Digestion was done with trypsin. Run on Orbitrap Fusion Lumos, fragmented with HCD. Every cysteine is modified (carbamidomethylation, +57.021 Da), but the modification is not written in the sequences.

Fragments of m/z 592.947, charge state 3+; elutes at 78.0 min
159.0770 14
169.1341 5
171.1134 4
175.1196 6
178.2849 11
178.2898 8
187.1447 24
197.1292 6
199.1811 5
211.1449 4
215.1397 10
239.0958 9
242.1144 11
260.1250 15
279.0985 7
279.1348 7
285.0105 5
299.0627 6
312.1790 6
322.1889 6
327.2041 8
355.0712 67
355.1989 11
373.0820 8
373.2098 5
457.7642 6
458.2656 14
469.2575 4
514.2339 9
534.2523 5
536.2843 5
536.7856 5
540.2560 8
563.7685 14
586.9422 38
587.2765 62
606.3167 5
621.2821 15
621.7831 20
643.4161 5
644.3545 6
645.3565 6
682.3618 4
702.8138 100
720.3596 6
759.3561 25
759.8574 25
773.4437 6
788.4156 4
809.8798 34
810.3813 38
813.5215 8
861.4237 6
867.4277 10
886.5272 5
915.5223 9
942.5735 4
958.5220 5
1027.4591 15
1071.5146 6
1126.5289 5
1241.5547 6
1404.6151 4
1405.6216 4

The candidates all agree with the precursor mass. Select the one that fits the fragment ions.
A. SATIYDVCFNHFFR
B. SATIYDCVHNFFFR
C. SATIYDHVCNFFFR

Candidate A: SATIYDVCFNHFFR. Ion types: b and y; matched: 19 for A, 15 for B and 14 for C.

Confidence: 99%
Peak identities:
y1 +R: 175.1196
y2 +F: 322.1889
y3 +F: 469.2575
y4 +H: 606.3167
y5 +N: 720.3596
y6 +F: 867.4277
y7 +C: 1027.4591
y7++: 514.2339
y8 +V: 1126.5289
y8++: 563.7685
y9 +D: 1241.5547
y9++: 621.2821
y10 +Y: 1404.6151
y10++: 702.8138
y11++ +I: 759.3561
y12++ +T: 809.8798
y12+++: 540.2560
b2 +SA: 159.0770
b3 +T: 260.1250
b4 +I: 373.2098
b3-H2O: 242.1144
b4-H2O: 355.1989
precursor-H2O+++: 586.9422
TI-CO internal: 187.1447
TI-H2O internal: 197.1292
TI internal: 215.1397
YD internal: 279.0985
precursor-H2O+++ M+1: 587.2765
y9++ M+1: 621.7831
y11++ M+1: 759.8574
y12++ M+1: 810.3813
y10 M+1: 1405.6216